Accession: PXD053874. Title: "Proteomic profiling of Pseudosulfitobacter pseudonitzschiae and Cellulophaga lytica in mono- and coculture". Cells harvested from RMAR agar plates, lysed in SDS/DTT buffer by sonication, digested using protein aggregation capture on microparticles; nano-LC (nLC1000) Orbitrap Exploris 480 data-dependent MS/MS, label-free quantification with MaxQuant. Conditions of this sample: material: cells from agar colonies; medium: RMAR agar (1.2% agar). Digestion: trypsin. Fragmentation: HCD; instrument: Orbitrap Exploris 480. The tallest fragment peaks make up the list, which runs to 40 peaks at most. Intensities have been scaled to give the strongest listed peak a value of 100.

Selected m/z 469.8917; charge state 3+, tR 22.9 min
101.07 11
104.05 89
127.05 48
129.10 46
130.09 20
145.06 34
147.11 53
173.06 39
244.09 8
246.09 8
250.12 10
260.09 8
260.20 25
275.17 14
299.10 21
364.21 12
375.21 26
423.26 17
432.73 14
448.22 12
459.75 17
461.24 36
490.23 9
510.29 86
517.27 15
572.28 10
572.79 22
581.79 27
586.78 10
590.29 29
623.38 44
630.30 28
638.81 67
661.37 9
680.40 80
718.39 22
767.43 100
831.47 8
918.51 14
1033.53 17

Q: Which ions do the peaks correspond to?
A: Imm-M = 104.05, y1-H2O = 129.10, y1-NH3 = 130.09, y1 = 147.11, int. NE = 244.09, b2 = 246.09, y3 = 275.17, y8++ = 459.75, y9++ = 517.27, y5-H2O = 572.28, y10-H2O++ = 572.79, y10++ = 581.79, y5 = 590.29, y11-NH3++ = 630.30, y11++ = 638.81, y6 = 718.39, y7 = 831.47, y9 = 1033.53

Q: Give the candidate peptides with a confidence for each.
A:
* MNEDSLKEWGAK | 0.99

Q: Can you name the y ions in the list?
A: y1, y3, y5, y6, y7, y8, y9, y10 and y11.